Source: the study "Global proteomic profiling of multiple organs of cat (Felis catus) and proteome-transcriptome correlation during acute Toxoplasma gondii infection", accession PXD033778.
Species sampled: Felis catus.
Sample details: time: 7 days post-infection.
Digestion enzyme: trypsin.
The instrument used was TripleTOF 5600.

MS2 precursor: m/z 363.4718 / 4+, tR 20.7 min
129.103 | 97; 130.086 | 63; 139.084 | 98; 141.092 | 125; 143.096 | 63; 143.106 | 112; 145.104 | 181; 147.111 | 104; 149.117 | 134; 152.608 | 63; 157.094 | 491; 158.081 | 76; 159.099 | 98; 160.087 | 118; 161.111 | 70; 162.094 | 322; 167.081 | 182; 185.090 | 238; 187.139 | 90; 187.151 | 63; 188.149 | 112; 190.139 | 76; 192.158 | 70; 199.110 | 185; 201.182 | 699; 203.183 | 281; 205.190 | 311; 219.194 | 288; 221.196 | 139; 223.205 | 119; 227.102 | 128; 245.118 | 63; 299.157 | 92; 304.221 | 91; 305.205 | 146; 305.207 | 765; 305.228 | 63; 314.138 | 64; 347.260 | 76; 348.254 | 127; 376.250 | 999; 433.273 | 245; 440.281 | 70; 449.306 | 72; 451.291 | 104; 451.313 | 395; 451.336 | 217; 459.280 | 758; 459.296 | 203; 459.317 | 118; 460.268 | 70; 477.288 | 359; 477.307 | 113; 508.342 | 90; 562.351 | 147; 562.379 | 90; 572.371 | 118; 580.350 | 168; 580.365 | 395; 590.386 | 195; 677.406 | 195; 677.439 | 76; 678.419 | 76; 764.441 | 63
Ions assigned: 451.313 -> y(1), 580.365 -> y(2), 677.406 -> y(3), 764.441 -> y(4), 376.250 -> b(1), 590.386 -> b(3), 562.351 -> y(2)-H2O, 459.280 -> b(2)-H2O, 572.371 -> b(3)-H2O, 348.254 -> a(1), 449.306 -> a(2), 562.379 -> a(3)
Best match: (itraq8)-ATLPSPEK(itraq8)
Estimated confidence: 0.99
Mods: an iTRAQ 8-plex tag on the N-terminus and an iTRAQ 8-plex tag on K8
Error: -4.9 ppm
Intensity explained: 30%
Bonds covered: 6 of 7
Protein's organism: Felis catus
Measured neutral mass: 1449.858 Da
Residues whose order the peaks leave open: T2-L3